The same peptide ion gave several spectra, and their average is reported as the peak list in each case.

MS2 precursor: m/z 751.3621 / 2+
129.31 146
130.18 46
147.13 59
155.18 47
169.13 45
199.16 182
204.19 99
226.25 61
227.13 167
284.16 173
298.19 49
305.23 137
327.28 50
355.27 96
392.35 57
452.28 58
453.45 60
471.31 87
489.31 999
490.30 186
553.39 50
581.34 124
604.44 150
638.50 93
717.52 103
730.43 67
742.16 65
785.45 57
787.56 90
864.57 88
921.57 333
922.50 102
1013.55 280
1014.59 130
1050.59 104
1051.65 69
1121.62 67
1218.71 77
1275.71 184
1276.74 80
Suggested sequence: PEGPAEGFIDPSTGK
Reliability: firm, 99%
Mods: none
Calculated mass: 1500.7096 Da
Matched intensity: 84%
Order not shown by the fragments: P1-E2
Labelled peaks: 147.13 y1 | 204.19 y2 | 305.23 y3 | 392.35 y4 | 489.31 y5 | 604.44 y6 | 717.52 y7 | 864.57 y8 | 921.57 y9 | 1050.59 y10 | 1121.62 y11 | 1218.71 y12 | 1275.71 y13 | 227.13 b2 | 284.16 b3 | 452.28 b5 | 581.34 b6 | 785.45 b8 | 1013.55 b10 | 471.31 y5-H2O | 199.16 a2 | 553.39 a6 | 638.50 y13²⁺ or b7 | 490.30 y5 M+1 | 922.50 y9 M+1 | 1014.59 b10 M+1 | 1051.65 y10 M+1 | 1276.74 y13 M+1

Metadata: The origin of the sample is Zea mays. The fragments were produced by HCD. Fragment m/z values are accurate only to about 0.5.